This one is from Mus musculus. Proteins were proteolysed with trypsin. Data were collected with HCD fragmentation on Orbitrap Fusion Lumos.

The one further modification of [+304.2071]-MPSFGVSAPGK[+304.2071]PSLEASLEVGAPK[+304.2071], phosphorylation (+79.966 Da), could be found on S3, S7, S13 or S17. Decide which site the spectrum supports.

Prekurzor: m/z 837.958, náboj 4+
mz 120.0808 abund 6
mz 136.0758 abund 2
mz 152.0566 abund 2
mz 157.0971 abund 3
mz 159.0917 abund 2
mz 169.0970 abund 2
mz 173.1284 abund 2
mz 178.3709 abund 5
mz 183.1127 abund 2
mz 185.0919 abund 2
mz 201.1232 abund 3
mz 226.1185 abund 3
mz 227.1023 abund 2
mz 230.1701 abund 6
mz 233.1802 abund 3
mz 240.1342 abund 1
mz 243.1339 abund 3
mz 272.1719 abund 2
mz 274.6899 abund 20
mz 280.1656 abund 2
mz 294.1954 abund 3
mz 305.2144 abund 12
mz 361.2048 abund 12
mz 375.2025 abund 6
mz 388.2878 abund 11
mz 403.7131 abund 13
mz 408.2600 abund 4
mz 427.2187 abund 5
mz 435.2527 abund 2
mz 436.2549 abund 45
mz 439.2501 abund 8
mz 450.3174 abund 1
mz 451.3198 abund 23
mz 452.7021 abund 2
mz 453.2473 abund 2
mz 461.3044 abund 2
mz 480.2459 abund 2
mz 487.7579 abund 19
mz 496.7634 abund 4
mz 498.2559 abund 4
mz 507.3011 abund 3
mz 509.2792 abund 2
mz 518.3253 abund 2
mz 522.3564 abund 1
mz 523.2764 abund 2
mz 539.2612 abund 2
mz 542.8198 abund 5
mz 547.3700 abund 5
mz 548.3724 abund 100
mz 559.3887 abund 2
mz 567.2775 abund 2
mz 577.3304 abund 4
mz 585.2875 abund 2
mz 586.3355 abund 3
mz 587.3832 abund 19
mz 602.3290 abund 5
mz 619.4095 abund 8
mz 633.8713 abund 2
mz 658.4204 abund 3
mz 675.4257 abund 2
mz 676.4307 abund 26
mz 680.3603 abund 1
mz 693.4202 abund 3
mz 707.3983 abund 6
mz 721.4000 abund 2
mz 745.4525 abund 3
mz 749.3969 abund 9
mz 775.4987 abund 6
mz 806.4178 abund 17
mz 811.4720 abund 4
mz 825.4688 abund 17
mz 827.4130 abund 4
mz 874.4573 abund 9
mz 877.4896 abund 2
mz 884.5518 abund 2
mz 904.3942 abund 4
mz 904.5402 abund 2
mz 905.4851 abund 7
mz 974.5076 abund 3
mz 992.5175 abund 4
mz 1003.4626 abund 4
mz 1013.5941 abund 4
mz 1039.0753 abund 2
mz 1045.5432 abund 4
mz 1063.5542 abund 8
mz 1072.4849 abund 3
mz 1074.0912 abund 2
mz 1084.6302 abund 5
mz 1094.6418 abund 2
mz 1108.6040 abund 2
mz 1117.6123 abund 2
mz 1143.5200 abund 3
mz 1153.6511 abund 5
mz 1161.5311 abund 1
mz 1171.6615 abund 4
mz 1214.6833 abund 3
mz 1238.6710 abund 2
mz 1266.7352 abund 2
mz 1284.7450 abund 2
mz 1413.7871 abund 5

Position of the modification: S3. Written out: [+304.2071]-MPS[+79.9663]FGVSAPGK[+304.2071]PSLEASLEVGAPK[+304.2071]. The signal assigned to b5 at 904.3942 and b6 at 1003.4626 is compatible with S3 and not with S7. The site that agrees with b11^2 at 874.4573, b5 at 904.3942 and b6 at 1003.4626 is S3 and not S13. The evidence from b11^2 at 874.4573, b5 at 904.3942 and b6 at 1003.4626 fits S3 and not S17.

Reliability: very strong, 99%
Ion assignments: {"y2": 548.3724, "b1": 436.2549, "y4": 676.4307, "y1": 451.3198, "y2^2": 274.6899, "int(PGK[+304.2071])": 587.3832, "b11-98^2": 825.4688, "b5-98": 806.4178, "intact tag": 305.2144, "b4-98": 749.3969, "b11^2": 874.4573, "b8-98": 1063.5542, "y3": 619.4095, "b6-98": 905.4851, "y5": 775.4987, "immonium F": 120.0808, "b3-98": 602.3290, "int(PSLE)": 427.2187, "b5": 904.3942, "a1": 408.2600, "int(PSLEA)": 498.2559, "b7-98": 992.5175, "b6": 1003.4626, "int(APG)": 226.1185, "b8-18": 1143.5200, "y4-18": 658.4204, "int(LE)": 243.1339, "int(SL)": 201.1232, "b7-18": 1072.4849, "int(GV)": 157.0971, "int(SL-28)": 173.1284, "y6": 904.5402, "int(PGK[+304.2071]PSL)": 884.5518, "int(PSLEAS)": 585.2875, "b17-98^2": 1117.6123, "b16-98^2": 1074.0912, "y16^2": 1094.6418, "int(SL-18)": 183.1127, "int(PS)": 185.0919, "int(AP)": 169.0970, "b19-98^2": 1238.6710, "b8": 1161.5311}